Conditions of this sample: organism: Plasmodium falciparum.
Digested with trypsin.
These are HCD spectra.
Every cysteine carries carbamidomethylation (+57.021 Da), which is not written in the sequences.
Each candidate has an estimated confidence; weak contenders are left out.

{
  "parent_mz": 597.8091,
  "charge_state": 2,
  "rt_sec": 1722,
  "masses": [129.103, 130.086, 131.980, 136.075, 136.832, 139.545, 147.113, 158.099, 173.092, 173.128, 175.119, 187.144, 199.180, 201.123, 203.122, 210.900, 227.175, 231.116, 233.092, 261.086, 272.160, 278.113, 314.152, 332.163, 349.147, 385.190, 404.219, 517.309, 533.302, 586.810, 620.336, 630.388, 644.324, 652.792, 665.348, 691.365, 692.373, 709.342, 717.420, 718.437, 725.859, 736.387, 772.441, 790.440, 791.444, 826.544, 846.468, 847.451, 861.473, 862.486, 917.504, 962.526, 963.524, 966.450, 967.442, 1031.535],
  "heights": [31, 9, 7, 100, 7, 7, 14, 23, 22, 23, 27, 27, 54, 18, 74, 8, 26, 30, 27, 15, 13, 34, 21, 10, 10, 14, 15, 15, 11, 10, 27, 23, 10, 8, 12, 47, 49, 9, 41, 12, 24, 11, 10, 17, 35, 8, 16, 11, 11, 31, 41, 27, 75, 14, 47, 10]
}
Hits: {"YNAESLLTQR": "99%"}
Modified residues: none; Monoisotopic mass: 1193.6041 Da; Intensity explained: 26%; Bonds covered: 8 of 9
Ions assigned:
- imm(Y), 136.075
- y1, 175.119
- b2-NH3, 261.086
- b2, 278.113
- b3, 349.147
- y3, 404.219
- y4, 517.309
- y5, 630.388
- y6, 717.420
- y7, 846.468
- y8, 917.504
- y9, 1031.535
Probably mixed in: MVTAVASALSSR, charge 2, m/z 596.82; its peaks: b2 231.116, b3 332.163, y5 533.302, y6 620.336, y7 691.365, y8 790.440, y9 861.473, y10 962.526